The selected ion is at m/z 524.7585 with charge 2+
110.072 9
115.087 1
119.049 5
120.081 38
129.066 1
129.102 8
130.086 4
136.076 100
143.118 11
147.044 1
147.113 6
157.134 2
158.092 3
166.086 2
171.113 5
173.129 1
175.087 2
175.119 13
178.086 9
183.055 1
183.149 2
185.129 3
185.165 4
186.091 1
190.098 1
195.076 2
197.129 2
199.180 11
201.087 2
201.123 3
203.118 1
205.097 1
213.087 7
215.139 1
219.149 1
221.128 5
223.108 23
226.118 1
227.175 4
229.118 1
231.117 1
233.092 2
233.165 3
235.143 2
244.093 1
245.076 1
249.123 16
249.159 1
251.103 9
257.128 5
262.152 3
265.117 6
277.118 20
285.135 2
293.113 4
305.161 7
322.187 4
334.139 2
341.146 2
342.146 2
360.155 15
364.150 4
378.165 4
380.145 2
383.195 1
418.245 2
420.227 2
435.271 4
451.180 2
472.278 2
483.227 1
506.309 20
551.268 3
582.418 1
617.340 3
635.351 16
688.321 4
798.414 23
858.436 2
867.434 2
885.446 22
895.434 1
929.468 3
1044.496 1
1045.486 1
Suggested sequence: YSYEALFR (prob. 99%)
Modifications: none | Formula: C50H69N11O14 | Calculated mass: 1047.5025 Da | Error: -0.1 ppm | Intensity explained: 59% | Backbone bonds with an ion: 7 of 7 | Residues the ladder does not order: none
Matched peaks: 120.081 Imm-F, 136.076 Imm-Y, 157.134 int AL-CO, 158.092 y1-NH3, 175.119 y1, 185.129 int AL, 201.087 int EA, 223.108 a2, 233.092 b2-H2O, 251.103 b2, 265.117 int YE-CO, 293.113 int YE, 305.161 y2-NH3, 322.187 y2, 364.150 int YEA, 380.145 int SYE, 418.245 y3-NH3, 435.271 y3, 451.180 int SYEA, 506.309 y4, 617.340 y5-H2O, 635.351 y5, 798.414 y6, 867.434 y7-H2O, 885.446 y7

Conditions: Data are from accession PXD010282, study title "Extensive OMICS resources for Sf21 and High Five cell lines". The study's record names Spodoptera frugiperda and Trichoplusia ni. Conditions of this sample: strain: Sf21; material: cells; extract: tryptic peptides, high pH reversed-phase prefractionated; method: MaxQuant Andromeda peak list, HCD FTMS. Peptides were produced with trypsin as the protease. Fragment m/z values are singly charged equivalents where a charge could be assigned, and as recorded otherwise.